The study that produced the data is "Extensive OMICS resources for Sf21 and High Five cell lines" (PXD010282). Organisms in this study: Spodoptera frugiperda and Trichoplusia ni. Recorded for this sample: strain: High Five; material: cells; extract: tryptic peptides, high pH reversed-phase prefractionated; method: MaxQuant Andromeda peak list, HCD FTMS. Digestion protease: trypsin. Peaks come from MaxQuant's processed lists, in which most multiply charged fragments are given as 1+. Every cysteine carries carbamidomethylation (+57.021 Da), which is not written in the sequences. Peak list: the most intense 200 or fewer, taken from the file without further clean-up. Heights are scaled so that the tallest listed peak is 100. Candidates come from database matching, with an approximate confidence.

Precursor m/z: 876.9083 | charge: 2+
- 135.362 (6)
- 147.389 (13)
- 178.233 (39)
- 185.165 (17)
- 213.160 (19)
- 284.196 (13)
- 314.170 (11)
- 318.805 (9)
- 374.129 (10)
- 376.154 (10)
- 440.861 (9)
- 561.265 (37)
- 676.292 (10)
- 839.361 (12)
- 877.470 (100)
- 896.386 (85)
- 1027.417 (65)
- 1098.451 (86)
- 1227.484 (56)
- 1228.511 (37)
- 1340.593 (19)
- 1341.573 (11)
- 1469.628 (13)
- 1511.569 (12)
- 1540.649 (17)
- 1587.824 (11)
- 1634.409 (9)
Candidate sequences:
1. LVAELEAMGYDGEEAR (0.99)
PTMs: none | Elemental formula: C74H117N19O28S | Mass error: -0.9 ppm | Protein: NEDD8 ultimate buster 1-like isoform X1 (LOC113499902, A0A7E5W719) | Position in protein: 498-513 | Neutral mass: 1751.802 Da
Assignments: 185.165 [a2]; 213.160 [b2]; 284.196 [b3]; 314.170 [int(AEL)]; 561.265 [y5]; 676.292 [y6]; 839.361 [y7]; 896.386 [y8]; 1027.417 [y9]; 1098.451 [y10]; 1227.484 [y11]; 1340.593 [y12]; 1469.628 [y13]; 1540.649 [y14]